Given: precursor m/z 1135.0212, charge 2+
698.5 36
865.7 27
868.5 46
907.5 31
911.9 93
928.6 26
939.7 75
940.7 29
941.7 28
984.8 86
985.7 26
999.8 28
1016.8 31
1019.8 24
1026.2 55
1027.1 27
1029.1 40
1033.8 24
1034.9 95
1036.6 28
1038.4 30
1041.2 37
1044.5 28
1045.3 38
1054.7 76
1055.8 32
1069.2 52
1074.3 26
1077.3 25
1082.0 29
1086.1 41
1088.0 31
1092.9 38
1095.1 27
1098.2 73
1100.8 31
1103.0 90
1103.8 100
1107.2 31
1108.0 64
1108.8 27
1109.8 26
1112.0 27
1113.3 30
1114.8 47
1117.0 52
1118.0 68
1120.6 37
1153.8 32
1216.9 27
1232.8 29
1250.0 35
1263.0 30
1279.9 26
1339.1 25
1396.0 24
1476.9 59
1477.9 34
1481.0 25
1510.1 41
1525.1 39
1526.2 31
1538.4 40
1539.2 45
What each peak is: [(698.5, "y6"), (868.5, "y8 +GL"), (939.7, "y9 +A"), (1054.7, "y10 +D"), (1153.8, "y11 +V"), (1396.0, "y13 +EL"), (1525.1, "y14 +E"), (911.9, "y17++ +PSI"), (940.7, "y9 iso1"), (1055.8, "y10 iso1"), (1526.2, "y14 iso1")]
Candidate: [Acetyl]-M[Oxidation]EEPSIEELVDAGLGHEEAR
Match confidence: strong, 90%
Modified residues: acetylation on the N-terminus and oxidation on M1
Molecular formula: C94H149N25O38S
Theoretical neutral mass: 2268.0216 Da
Error: +2.7 ppm
Explained intensity: 20%
Bond coverage: 8 of 19
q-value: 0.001
Protein: AMP-dependent synthetase/ligase domain-containing protein (SELMODRAFT_109501, D8S5Q6)
Location: 1-20
Order not fixed by the main ion series: M1-E3, P4-I6, E8-L9, G13-L14, G15-R20

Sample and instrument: The specimen is from Selaginella moellendorffii. The proteins were cleaved with trypsin. Mass spectrometer: Orbitrap Fusion Lumos. Fragment tolerance: 0.5 m/z.